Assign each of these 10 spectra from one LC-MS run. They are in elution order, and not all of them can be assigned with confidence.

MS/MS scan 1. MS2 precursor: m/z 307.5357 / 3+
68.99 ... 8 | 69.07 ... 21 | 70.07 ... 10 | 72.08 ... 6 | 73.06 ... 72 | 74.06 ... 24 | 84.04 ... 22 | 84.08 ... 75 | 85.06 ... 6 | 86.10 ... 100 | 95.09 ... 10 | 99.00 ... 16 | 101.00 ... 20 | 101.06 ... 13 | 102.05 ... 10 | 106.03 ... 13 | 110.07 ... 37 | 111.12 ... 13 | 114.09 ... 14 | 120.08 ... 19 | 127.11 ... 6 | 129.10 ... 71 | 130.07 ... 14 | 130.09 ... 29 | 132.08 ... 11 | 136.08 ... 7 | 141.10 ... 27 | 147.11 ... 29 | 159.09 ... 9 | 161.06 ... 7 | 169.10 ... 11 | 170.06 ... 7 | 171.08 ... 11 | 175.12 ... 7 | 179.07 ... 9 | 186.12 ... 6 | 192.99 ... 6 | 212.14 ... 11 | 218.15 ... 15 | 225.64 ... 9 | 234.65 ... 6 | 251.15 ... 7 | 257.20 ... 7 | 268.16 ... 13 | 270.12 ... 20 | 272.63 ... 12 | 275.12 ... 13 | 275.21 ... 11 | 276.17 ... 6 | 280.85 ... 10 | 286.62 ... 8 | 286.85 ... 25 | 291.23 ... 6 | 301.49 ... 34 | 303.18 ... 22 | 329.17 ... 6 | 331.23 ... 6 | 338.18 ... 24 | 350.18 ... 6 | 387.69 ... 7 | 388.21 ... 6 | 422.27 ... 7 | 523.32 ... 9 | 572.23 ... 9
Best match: [+57.0215]-KVITFKK
Conf.: uncertain
Alternative assignments: K[+57.0215]VITFKK [outside chance]
Same sequence; the site is what is uncertain.
Fragment assignments, assuming the first:
m/z 72.08: V immonium
m/z 74.06: y1^2+
m/z 84.08: K-NH3 immonium
m/z 86.10: L/I immonium
m/z 120.08: F immonium
m/z 129.10: y1-H2O
m/z 130.09: y1-NH3
m/z 147.11: y1
m/z 186.12: b1
m/z 257.20: a2
m/z 268.16: b2-NH3
m/z 275.21: y2
m/z 422.27: y3
m/z 523.32: y4

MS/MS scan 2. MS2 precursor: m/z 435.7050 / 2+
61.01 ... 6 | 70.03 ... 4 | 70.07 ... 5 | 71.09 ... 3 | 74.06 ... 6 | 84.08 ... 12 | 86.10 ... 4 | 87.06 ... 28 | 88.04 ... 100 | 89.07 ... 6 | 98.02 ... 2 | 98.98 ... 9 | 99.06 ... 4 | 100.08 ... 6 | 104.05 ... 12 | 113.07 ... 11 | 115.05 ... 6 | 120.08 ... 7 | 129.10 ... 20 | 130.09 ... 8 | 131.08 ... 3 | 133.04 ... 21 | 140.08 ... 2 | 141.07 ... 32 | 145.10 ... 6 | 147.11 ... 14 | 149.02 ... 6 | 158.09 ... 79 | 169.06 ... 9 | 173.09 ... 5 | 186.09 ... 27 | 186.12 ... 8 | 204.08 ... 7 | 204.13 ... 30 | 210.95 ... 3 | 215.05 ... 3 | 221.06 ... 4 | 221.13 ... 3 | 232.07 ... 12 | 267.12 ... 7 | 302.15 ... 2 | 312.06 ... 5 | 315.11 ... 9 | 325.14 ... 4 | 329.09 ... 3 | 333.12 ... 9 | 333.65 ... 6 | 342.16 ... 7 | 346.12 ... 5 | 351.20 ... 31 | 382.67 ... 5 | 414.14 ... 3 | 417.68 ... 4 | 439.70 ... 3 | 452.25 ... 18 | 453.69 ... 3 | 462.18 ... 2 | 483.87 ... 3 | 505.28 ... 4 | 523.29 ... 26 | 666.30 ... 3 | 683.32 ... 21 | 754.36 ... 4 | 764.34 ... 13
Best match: NAC[+57.0215]ATFGK selected as M+2
Conf.: secure
Fragment assignments:
m/z 74.06: T immonium
m/z 84.08: K-NH3 immonium
m/z 87.06: a1
m/z 120.08: F immonium
m/z 129.10: y1-H2O
m/z 130.09: y1-NH3
m/z 133.04: C(cam) immonium
m/z 145.10: internal AT-CO
m/z 147.11: y1
m/z 158.09: a2
m/z 169.06: b2-NH3
m/z 173.09: internal AT
m/z 186.09: b2
m/z 186.12: y2-H2O
m/z 204.08: internal AC[+57.0215]-CO
m/z 204.13: y2
m/z 232.07: internal AC[+57.0215]
m/z 315.11: internal C[+57.0215]AT-H2O
m/z 329.09: b3-NH3
m/z 333.12: internal C[+57.0215]AT
m/z 333.65: y6-NH3^2+
m/z 342.16: y6^2+
m/z 346.12: b3
m/z 351.20: y3
m/z 452.25: y4
m/z 505.28: y5-H2O
m/z 523.29: y5
m/z 666.30: y6-NH3
m/z 683.32: y6
m/z 754.36: y7

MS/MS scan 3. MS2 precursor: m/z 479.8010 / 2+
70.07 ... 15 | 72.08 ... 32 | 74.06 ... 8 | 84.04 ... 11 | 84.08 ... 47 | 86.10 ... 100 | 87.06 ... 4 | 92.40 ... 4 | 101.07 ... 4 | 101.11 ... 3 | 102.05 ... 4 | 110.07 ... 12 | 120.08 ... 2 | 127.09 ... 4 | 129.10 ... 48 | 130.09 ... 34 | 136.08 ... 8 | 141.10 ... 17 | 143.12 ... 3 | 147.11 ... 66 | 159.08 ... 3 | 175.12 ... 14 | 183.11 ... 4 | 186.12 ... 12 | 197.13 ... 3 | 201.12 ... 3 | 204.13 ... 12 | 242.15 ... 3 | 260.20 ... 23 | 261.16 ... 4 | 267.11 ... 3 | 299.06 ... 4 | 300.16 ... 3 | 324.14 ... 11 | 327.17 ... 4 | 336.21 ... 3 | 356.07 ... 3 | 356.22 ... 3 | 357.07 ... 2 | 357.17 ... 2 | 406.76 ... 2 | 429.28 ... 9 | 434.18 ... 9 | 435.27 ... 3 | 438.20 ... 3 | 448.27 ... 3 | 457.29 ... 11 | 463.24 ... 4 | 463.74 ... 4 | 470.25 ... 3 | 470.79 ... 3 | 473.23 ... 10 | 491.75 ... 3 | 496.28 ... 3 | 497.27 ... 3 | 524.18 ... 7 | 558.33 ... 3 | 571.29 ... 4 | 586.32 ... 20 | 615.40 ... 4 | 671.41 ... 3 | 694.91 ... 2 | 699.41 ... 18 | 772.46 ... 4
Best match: TGK[+57.0215]EIIIK
Conf.: favoured
Fragment assignments:
m/z 74.06: a1
m/z 84.04: E-H2O immonium
m/z 84.08: K-NH3 immonium
m/z 86.10: L/I immonium
m/z 101.11: K immonium
m/z 102.05: E immonium
m/z 129.10: y1-H2O
m/z 130.09: y1-NH3
m/z 147.11: y1
m/z 159.08: b2
m/z 260.20: y2
m/z 327.17: b3-NH3
m/z 356.22: internal EII
m/z 429.28: y7^2+
m/z 473.23: b4
m/z 586.32: b5
m/z 615.40: y5
m/z 671.41: a6
m/z 699.41: b6

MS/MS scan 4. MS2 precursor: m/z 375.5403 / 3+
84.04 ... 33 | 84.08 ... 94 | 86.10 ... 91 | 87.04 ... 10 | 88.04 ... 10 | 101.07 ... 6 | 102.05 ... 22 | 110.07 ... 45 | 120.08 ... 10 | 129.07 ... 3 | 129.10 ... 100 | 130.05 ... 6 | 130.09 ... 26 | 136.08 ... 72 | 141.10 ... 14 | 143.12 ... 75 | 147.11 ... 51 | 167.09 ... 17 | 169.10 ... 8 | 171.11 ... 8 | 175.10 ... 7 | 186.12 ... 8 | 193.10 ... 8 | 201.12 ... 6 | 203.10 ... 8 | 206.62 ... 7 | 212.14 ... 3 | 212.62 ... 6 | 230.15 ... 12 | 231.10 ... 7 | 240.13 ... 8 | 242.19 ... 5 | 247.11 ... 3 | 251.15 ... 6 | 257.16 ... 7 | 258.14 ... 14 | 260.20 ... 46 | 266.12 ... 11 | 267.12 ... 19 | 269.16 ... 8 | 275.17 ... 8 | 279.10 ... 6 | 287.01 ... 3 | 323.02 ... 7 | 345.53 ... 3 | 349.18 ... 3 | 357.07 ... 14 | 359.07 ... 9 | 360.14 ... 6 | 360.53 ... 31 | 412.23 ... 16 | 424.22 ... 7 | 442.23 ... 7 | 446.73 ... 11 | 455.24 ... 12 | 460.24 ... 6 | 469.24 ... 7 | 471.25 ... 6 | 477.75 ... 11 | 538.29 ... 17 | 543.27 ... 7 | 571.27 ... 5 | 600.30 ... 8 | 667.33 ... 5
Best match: GLK[+57.0215]DELHQK
Conf.: uncertain
Alternative assignments: GLKD[+57.0215]ELHQK [outside chance]; GLKDE[+57.0215]LHQK [outside chance]
Same sequence; the site is what is uncertain.
Fragment assignments, assuming the first:
m/z 84.04: E-H2O immonium
m/z 84.08: K-NH3 immonium
m/z 86.10: L/I immonium
m/z 88.04: D immonium
m/z 101.07: Q immonium
m/z 102.05: E immonium
m/z 110.07: H immonium
m/z 129.10: y1-H2O
m/z 130.09: y1-NH3
m/z 143.12: a2
m/z 147.11: y1
m/z 171.11: b2
m/z 206.62: y3^2+
m/z 257.16: y2-H2O
m/z 258.14: y2-NH3
m/z 275.17: y2
m/z 412.23: y3
m/z 469.24: y7-NH3^2+
m/z 471.25: b4
m/z 477.75: y7^2+
m/z 543.27: internal LK[+57.0215]DE
m/z 600.30: b5

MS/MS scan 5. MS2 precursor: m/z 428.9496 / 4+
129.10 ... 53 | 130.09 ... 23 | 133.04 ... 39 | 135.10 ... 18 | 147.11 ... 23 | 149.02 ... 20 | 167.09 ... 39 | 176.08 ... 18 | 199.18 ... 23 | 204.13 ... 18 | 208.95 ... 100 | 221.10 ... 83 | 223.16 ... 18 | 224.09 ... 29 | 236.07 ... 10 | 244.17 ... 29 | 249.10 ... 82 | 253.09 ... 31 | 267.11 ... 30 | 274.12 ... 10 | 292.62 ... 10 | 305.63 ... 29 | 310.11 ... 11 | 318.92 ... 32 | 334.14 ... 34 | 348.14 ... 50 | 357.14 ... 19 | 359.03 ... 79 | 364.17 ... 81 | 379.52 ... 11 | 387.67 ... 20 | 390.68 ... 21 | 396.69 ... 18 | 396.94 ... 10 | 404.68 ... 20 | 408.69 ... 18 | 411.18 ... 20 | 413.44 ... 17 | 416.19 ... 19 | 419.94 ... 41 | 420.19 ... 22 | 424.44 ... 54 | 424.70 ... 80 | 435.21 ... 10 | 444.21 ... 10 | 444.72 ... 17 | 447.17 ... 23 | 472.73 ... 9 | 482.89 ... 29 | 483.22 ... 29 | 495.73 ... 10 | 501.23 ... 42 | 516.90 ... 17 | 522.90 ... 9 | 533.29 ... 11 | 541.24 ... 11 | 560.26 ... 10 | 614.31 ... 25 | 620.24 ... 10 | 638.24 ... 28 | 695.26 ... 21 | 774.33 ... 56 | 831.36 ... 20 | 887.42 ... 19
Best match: EHHDH[+57.0215]IIC[+57.0215]LHC[+57.0215]GK
Conf.: outside chance
Alternative assignments: EHH[+57.0215]DHIIC[+57.0215]LHC[+57.0215]GK [outside chance]; EHHD[+57.0215]HIIC[+57.0215]LHC[+57.0215]GK [outside chance]
Same sequence; the site is what is uncertain.
Fragment assignments, assuming the first:
m/z 129.10: y1-H2O
m/z 130.09: y1-NH3
m/z 133.04: C(cam) immonium
m/z 147.11: y1
m/z 204.13: y2
m/z 249.10: b2-H2O
m/z 267.11: b2
m/z 348.14: b5-H2O^2+
m/z 357.14: b5^2+
m/z 364.17: y3
m/z 387.67: y6^2+
m/z 396.69: y12^4+
m/z 396.94: y12^4+ iso1
m/z 404.68: b6-H2O^2+
m/z 411.18: internal C[+57.0215]LH
m/z 424.44: precursor-H2O^4+
m/z 424.70: precursor-NH3^4+
m/z 444.21: y7^2+
m/z 447.17: internal HDH[+57.0215]
m/z 482.89: y11^3+
m/z 483.22: y11^3+ iso1
m/z 501.23: y4
m/z 522.90: b12^3+
m/z 541.24: b8-H2O^2+
m/z 560.26: internal HDH[+57.0215]I
m/z 614.31: y5
m/z 695.26: b5-H2O
m/z 774.33: y6
m/z 887.42: y7

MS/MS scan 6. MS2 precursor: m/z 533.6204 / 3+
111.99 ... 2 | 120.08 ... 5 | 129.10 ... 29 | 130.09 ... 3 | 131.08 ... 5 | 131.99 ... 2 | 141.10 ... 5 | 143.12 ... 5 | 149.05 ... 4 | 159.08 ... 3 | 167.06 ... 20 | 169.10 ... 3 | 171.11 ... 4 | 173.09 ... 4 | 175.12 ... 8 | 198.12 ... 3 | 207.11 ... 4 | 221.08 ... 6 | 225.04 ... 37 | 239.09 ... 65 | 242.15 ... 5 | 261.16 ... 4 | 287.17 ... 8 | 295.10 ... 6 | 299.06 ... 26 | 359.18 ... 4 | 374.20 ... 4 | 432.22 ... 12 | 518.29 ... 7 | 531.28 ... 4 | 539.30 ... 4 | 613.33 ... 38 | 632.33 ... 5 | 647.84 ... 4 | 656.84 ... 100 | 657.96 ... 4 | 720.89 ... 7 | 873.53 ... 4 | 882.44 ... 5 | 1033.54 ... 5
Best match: [+57.0215]-TKSPALVEC[+57.0215]PQRR
Conf.: outside chance
Fragment assignments:
m/z 131.08: a1
m/z 159.08: b1
m/z 175.12: y1
m/z 287.17: b2
m/z 374.20: b3
m/z 539.30: y4-NH3
m/z 613.33: y10^2+
m/z 647.84: y11-H2O^2+
m/z 656.84: y11^2+
m/z 720.89: y12^2+

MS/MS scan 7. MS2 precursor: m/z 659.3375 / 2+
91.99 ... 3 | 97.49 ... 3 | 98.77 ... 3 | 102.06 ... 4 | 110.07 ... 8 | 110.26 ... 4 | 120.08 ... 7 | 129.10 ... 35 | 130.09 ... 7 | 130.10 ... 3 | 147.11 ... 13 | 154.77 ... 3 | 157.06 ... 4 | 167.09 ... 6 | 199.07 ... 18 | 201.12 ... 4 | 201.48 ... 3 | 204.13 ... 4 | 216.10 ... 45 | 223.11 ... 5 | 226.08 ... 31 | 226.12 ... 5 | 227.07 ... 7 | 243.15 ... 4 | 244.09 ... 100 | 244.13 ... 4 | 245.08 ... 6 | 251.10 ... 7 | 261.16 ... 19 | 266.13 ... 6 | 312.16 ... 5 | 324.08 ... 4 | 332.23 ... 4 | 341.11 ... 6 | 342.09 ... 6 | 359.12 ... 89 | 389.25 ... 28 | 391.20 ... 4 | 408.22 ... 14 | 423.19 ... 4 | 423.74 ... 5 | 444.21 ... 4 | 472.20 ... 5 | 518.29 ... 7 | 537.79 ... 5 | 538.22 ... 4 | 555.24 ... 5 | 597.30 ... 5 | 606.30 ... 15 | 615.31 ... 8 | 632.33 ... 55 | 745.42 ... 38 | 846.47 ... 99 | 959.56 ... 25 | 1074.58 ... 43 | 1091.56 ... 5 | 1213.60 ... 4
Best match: NEDITINEGK[+57.0215]K
Conf.: favoured
Fragment assignments:
m/z 102.06: E immonium
m/z 129.10: y1-H2O
m/z 130.09: y1-NH3
m/z 147.11: y1
m/z 216.10: a2
m/z 226.08: b2-H2O
m/z 227.07: b2-NH3
m/z 243.15: internal GK[+57.0215]
m/z 244.09: b2
m/z 245.08: internal ED
m/z 332.23: y2
m/z 341.11: b3-H2O
m/z 342.09: b3-NH3
m/z 359.12: b3
m/z 389.25: y3
m/z 423.74: y7^2+
m/z 444.21: a4
m/z 472.20: b4
m/z 518.29: y4
m/z 537.79: y9^2+
m/z 555.24: b5-H2O
m/z 615.31: y5-NH3
m/z 632.33: y5
m/z 745.42: y6
m/z 846.47: y7
m/z 959.56: y8
m/z 1074.58: y9

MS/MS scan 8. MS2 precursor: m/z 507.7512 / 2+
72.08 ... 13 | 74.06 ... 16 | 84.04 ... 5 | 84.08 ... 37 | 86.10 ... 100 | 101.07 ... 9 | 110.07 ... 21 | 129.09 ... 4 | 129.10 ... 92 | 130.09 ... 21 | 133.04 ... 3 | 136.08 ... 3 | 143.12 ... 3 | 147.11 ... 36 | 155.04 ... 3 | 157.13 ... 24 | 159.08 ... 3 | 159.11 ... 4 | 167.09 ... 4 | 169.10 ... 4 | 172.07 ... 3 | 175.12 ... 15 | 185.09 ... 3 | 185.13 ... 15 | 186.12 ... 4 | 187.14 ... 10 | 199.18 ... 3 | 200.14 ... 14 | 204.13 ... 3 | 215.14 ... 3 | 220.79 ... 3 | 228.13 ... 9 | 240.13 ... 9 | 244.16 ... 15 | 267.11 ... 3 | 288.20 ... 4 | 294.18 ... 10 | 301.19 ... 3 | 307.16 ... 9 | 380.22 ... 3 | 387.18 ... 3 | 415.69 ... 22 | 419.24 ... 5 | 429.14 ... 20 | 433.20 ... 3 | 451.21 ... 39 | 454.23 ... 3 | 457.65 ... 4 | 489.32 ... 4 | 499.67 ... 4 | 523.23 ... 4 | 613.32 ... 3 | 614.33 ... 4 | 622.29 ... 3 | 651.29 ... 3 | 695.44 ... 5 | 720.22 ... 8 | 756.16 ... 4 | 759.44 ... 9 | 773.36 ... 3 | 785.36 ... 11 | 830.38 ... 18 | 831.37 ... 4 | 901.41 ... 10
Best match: IAGC[+57.0215]H[+57.0215]MIR
Conf.: favoured
Fragment assignments:
m/z 86.10: L/I immonium
m/z 110.07: H immonium
m/z 133.04: C(cam) immonium
m/z 157.13: a2
m/z 175.12: y1
m/z 185.13: b2
m/z 288.20: y2
m/z 307.16: y4^2+
m/z 387.18: y5^2+
m/z 415.69: y6^2+
m/z 419.24: y3
m/z 451.21: y7^2+
m/z 613.32: y4
m/z 773.36: y5
m/z 830.38: y6
m/z 901.41: y7

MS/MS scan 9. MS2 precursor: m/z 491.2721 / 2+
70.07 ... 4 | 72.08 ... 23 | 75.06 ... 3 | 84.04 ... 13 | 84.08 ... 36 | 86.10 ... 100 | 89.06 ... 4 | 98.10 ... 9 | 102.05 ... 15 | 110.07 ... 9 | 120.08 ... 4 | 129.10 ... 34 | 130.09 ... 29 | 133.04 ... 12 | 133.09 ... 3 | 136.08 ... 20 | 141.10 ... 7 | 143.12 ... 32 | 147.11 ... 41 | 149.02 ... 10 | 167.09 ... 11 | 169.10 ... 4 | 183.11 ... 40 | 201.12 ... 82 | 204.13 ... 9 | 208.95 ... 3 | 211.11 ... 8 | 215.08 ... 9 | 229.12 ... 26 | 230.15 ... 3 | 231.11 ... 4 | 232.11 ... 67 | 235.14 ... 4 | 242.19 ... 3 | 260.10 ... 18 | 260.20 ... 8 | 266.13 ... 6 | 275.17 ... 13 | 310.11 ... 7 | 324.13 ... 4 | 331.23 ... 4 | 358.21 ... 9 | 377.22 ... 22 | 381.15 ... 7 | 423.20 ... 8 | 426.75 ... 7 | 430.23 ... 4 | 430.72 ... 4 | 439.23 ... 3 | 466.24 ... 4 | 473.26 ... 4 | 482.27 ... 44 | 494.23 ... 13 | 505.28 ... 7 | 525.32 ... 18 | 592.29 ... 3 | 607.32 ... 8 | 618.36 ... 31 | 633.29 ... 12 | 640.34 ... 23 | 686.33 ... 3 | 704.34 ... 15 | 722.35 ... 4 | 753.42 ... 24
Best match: EVIDH[+57.0215]ALK
Conf.: favoured
Fragment assignments:
m/z 72.08: V immonium
m/z 84.04: E-H2O immonium
m/z 84.08: K-NH3 immonium
m/z 86.10: L/I immonium
m/z 102.05: a1
m/z 110.07: H immonium
m/z 129.10: y1-H2O
m/z 130.09: y1-NH3
m/z 147.11: y1
m/z 201.12: a2
m/z 211.11: b2-H2O
m/z 229.12: b2
m/z 242.19: y2-H2O
m/z 260.20: y2
m/z 266.13: internal H[+57.0215]A
m/z 310.11: internal DH[+57.0215]
m/z 331.23: y3
m/z 377.22: y6^2+
m/z 381.15: internal DH[+57.0215]A
m/z 423.20: internal IDH[+57.0215]
m/z 426.75: y7^2+
m/z 482.27: precursor-H2O^2+
m/z 494.23: internal IDH[+57.0215]A
m/z 525.32: y4
m/z 633.29: b5-H2O
m/z 640.34: y5
m/z 704.34: b6-H2O
m/z 722.35: b6
m/z 753.42: y6

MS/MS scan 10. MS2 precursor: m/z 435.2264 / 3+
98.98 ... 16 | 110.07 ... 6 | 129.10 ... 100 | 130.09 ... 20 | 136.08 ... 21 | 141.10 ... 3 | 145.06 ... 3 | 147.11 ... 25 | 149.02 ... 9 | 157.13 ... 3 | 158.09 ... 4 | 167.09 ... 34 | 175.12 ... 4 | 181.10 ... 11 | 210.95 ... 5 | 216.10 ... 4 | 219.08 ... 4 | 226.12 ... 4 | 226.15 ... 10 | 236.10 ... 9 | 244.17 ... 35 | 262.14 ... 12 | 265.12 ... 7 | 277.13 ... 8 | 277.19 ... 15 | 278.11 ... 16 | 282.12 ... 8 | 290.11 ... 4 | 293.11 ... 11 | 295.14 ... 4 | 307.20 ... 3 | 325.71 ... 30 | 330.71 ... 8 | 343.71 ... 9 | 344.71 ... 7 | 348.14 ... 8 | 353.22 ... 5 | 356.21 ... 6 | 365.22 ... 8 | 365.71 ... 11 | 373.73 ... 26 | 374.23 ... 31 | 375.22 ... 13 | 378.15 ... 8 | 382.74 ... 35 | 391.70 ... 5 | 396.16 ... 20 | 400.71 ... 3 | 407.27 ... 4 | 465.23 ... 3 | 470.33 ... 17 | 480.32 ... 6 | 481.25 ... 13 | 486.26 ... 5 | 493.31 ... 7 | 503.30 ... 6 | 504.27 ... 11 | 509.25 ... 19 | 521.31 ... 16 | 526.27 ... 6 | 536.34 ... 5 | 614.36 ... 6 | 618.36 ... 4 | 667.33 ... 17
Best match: [+57.0215]-HSNIKYELDK
Conf.: uncertain
Alternative assignments: H[+57.0215]SNIKYELDK [outside chance]
Same sequence; the site is what is uncertain.
Fragment assignments, assuming the first:
m/z 110.07: H immonium
m/z 129.10: y1-H2O
m/z 130.09: y1-NH3
m/z 136.08: Y immonium
m/z 147.11: y1
m/z 167.09: a1
m/z 262.14: y2
m/z 282.12: b2
m/z 375.22: y3
m/z 378.15: b3-H2O
m/z 391.70: b6-H2O^2+
m/z 396.16: b3
m/z 400.71: b6^2+
m/z 465.23: b7^2+
m/z 481.25: a4
m/z 486.26: y4-H2O
m/z 504.27: y4
m/z 509.25: b4
m/z 667.33: y5

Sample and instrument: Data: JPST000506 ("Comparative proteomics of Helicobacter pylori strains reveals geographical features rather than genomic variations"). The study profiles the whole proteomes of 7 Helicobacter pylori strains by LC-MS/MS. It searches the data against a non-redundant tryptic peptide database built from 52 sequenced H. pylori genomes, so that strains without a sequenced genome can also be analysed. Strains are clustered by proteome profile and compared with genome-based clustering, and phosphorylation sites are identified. Experimental condition: organism: Helicobacter pylori. Protease for the digest: trypsin.